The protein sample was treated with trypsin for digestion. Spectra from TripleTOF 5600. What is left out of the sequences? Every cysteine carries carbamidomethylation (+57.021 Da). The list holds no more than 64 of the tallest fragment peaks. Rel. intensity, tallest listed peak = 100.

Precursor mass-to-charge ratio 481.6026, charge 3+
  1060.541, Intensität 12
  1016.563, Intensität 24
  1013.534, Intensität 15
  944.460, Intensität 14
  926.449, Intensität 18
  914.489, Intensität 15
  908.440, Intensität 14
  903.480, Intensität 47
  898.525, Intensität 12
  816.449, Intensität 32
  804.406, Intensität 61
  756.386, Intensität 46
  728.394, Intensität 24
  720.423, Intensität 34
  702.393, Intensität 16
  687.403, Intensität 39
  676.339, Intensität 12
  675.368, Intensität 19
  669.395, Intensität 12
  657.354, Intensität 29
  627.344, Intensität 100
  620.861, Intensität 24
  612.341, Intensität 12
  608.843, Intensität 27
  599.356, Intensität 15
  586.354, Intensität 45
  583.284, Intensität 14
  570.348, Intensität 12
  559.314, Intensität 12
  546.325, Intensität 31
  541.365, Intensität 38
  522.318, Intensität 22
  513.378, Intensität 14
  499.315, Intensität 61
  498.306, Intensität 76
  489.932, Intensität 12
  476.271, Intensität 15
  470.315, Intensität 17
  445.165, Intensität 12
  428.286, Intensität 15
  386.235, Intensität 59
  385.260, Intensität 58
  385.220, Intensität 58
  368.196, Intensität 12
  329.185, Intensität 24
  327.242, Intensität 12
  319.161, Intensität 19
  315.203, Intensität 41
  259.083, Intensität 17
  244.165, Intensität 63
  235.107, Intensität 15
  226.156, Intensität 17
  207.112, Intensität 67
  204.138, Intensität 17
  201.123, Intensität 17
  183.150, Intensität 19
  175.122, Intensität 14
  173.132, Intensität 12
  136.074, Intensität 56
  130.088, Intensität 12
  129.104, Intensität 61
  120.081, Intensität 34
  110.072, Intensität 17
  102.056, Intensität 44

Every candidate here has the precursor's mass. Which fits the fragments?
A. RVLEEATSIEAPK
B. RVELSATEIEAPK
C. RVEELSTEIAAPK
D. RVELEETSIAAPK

Answer: D
Matching b and y ions: 5 for A, 4 for B, 8 for C and 12 for D.

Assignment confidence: 0.99
Peak labels: E immonium at 102.056 | b2-NH3++ at 120.081 | y1-H2O at 129.104 | y1-NH3 at 130.088 | y2-H2O at 226.156 | y2 at 244.165 | y3 at 315.203 | b3-NH3 at 368.196 | b3 at 385.220 | y4 at 386.235 | b4 at 498.306 | y5 at 499.315 | y6 at 586.354 | b5 at 627.344 | y7-H2O at 669.395 | y7 at 687.403 | a6 at 728.394 | b6 at 756.386 | y8 at 816.449 | b8-H2O at 926.449 | b8 at 944.460